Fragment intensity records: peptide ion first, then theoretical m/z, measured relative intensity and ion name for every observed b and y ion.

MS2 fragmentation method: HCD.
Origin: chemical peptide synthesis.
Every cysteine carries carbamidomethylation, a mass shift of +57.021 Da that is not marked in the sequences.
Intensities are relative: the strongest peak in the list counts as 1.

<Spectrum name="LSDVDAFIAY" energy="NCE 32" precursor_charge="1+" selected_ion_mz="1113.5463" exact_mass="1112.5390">
<mz>182.081 201.123 253.118 316.150 366.202 415.219 513.271 530.246 601.283 748.351 861.435 932.472</mz>
<intensity>0.09 0.24 0.19 1.00 0.05 0.32 0.03 0.64 0.82 0.71 0.07 0.02</intensity>
<ion>"y1" "b2" "y2" "b3" "y3" "b4" "y4" "b5" "b6" "b7" "b8" "b9"</ion>
</Spectrum>

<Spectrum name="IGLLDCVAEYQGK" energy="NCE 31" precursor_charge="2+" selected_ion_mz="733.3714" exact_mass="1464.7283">
<mz>147.113 171.113 204.134 284.197 332.193 397.281 477.721 495.256 512.308 624.299 648.319 672.339 695.336 771.407 794.404 842.444 954.435 971.487 1069.462 1182.546 1352.651</mz>
<intensity>0.15 0.41 0.34 1.00 0.22 0.06 0.06 0.49 0.15 0.30 0.04 0.04 0.77 0.07 0.34 0.07 0.45 0.06 0.92 0.40 0.15</intensity>
<ion>"y1" "b2" "y2" "b3" "y3" "b4" "y8²⁺" "y4" "b5" "y5" "y11²⁺" "b6" "y6" "b7" "y7" "b8" "y8" "b9" "y9" "y10" "y12"</ion>
</Spectrum>

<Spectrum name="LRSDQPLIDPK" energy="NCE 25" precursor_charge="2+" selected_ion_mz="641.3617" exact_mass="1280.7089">
<mz>147.113 244.166 349.185 359.193 405.727 462.269 472.251 600.310 682.413 810.447 810.472 923.531 1012.531 1038.558</mz>
<intensity>0.03 1.00 0.01 0.04 0.01 0.01 0.05 0.03 0.02 0.03 0.03 0.07 0.01 0.91</intensity>
<ion>"y1" "y2" "b6²⁺" "y3" "b7²⁺" "b8²⁺" "b4" "b5" "y6" "b7" "y7" "b8" "y9" "b9"</ion>
</Spectrum>

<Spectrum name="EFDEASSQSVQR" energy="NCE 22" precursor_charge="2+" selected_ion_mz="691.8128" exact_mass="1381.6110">
<mz>175.119 303.178 392.145 489.278 592.225 617.337 704.369 791.401 862.438 991.480 1106.507</mz>
<intensity>0.20 0.26 0.11 0.33 0.20 0.25 0.43 1.00 0.61 0.17 0.39</intensity>
<ion>"y1" "y2" "b3" "y4" "b5" "y5" "y6" "y7" "y8" "y9" "y10"</ion>
</Spectrum>

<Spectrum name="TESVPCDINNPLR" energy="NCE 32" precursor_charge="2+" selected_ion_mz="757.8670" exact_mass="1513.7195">
<mz>175.119 231.098 288.203 318.130 385.256 499.299 549.772 599.306 613.342 726.426 841.453 1001.483 1098.536 1197.604 1284.636</mz>
<intensity>0.12 0.30 0.11 0.23 0.05 0.03 0.45 0.02 0.07 0.10 0.10 0.09 1.00 0.03 0.05</intensity>
<ion>"y1" "b2" "y2" "b3" "y3" "y4" "y9²⁺" "y10²⁺" "y5" "y6" "y7" "y8" "y9" "y10" "y11"</ion>
</Spectrum>

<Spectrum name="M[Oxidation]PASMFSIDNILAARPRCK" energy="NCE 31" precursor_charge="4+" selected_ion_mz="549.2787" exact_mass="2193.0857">
<mz>147.113 307.143 394.221 403.165 429.740 486.282 534.205 542.824 599.846 657.359 681.273 683.024 713.901 757.417 830.951 1110.459</mz>
<intensity>0.10 0.02 0.02 0.04 0.13 0.50 0.21 0.13 0.35 1.00 0.13 0.05 0.44 0.19 0.06 0.04</intensity>
<ion>"y1" "y2" "y6²⁺" "b4" "y7²⁺" "y8²⁺" "b5" "y9²⁺" "y10²⁺" "y11²⁺" "b6" "y18³⁺" "y12²⁺" "y13²⁺" "y14²⁺" "b10"</ion>
</Spectrum>

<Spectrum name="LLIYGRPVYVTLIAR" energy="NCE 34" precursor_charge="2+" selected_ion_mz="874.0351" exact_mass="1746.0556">
<mz>175.119 227.175 246.156 340.259 359.240 472.324 538.319 573.372 638.377 672.440 704.409 716.445 760.951 835.504 912.567 1031.625 1075.630 1174.698 1275.746 1388.830 1501.914 1572.951</mz>
<intensity>0.68 0.79 0.10 0.20 0.04 0.03 0.03 0.04 0.09 0.05 0.08 0.28 0.09 0.10 0.04 1.00 0.05 0.09 0.15 0.19 0.03 0.16</intensity>
<ion>"y1" "b2" "y2" "b3" "y3" "y4" "b9²⁺" "y5" "b11²⁺" "y6" "y12²⁺" "b6" "y13²⁺" "y7" "b8" "y9" "b9" "b10" "b11" "b12" "b13" "b14"</ion>
</Spectrum>

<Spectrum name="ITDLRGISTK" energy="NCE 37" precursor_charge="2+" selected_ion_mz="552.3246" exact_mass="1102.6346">
<mz>147.113 215.139 248.160 328.690 330.166 335.193 387.745 428.748 443.250 445.259 448.277 495.783 505.298 599.351 656.373 661.399 769.457 774.483 856.489 889.510 957.536 990.558</mz>
<intensity>0.78 0.24 0.39 0.01 0.13 0.31 0.86 0.01 0.02 0.11 0.03 0.48 0.14 0.12 0.20 0.10 0.22 0.76 0.29 0.74 0.16 1.00</intensity>
<ion>"y1" "b2" "y2" "b6²⁺" "b3" "y3" "y7²⁺" "b8²⁺" "b4" "y8²⁺" "y4" "y9²⁺" "y5" "b5" "b6" "y6" "b7" "y7" "b8" "y8" "b9" "y9"</ion>
</Spectrum>

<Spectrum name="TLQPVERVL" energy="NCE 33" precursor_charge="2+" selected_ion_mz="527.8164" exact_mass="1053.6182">
<mz>132.102 215.139 231.170 308.195 343.198 356.721 387.271 440.250 516.314 615.382 712.435 824.462 840.494</mz>
<intensity>0.03 0.15 0.02 0.01 0.04 0.05 0.06 0.01 0.07 0.07 1.00 0.04 0.16</intensity>
<ion>"y1" "b2" "y2" "y5²⁺" "b3" "y6²⁺" "y3" "b4" "y4" "y5" "y6" "b7" "y7"</ion>
</Spectrum>

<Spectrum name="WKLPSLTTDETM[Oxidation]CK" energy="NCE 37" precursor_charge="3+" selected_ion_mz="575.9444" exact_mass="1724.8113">
<mz>147.113 278.117 307.143 315.182 428.266 450.676 454.179 555.227 612.350 684.269 725.434 799.296 826.482 900.344 1001.391</mz>
<intensity>0.32 0.05 1.00 0.27 0.44 0.04 0.36 0.63 0.29 0.46 0.22 0.62 0.04 0.39 0.12</intensity>
<ion>"y1" "y4²⁺" "y2" "b2" "b3" "y7²⁺" "y3" "y4" "b5" "y5" "b6" "y6" "b7" "y7" "y8"</ion>
</Spectrum>